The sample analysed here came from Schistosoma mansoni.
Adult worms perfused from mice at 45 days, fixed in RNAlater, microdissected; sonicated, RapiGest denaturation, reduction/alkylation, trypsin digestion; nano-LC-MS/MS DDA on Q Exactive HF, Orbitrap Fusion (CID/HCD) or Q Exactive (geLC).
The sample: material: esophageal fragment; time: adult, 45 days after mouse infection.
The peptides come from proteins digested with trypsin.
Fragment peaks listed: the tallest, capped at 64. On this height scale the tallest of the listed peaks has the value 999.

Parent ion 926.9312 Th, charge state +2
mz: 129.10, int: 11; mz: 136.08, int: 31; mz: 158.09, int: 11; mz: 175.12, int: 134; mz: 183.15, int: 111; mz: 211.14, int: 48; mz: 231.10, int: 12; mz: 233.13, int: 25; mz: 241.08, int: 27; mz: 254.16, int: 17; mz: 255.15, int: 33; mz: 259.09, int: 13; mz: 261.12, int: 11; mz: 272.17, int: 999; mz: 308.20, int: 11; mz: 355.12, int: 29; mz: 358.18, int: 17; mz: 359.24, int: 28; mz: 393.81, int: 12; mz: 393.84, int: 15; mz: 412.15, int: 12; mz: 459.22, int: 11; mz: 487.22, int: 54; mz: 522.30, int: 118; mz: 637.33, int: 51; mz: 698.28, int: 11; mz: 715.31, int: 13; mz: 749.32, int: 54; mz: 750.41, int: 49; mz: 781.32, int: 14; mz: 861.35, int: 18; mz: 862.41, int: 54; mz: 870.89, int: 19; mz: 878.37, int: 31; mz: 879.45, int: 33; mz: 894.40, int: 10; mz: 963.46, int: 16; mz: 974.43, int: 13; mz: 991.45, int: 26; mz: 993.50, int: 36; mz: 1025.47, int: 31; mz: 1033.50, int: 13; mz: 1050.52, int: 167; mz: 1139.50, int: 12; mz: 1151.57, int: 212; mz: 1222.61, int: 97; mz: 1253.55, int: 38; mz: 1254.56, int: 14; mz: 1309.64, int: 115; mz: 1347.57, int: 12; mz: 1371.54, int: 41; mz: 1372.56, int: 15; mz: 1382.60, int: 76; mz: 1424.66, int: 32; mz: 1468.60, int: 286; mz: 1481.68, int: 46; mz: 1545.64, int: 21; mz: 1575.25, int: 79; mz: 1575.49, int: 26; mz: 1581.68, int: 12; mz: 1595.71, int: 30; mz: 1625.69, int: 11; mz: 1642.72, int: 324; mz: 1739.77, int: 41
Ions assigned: 272.17 = y2; 1642.72 = y13; 175.12 = y1; 183.15 = a2; 1382.60 = y11; 862.41 = y7; 487.22 = internal PPYE; 749.32 = y6; 211.14 = b2; 1739.77 = y14; 255.15 = y2-NH3; 136.08 = Imm-Y; 1025.47 = y8; 991.45 = b8; 233.13 = internal PY-CO; 254.16 = y2-H2O; 358.18 = internal PPY; 963.46 = a8; 781.32 = internal PYENNY; 715.31 = internal PPYENN; 974.43 = b8-NH3; 1581.68 = b13; 158.09 = y1-NH3; 1625.69 = y13-NH3; 308.20 = b3; 261.12 = internal PY
Assignment: LPPYENNYITC[+57.0215]TDPR (99%)
Monoisotopic mass: 1851.8461 Da
Mass error: +0.9 ppm
Explained intensity: 55%
Cleavages seen: 9 of 14
Precursor neutral mass: 1851.848 Da
Stretches of unproven order: E5-N7, T10-D13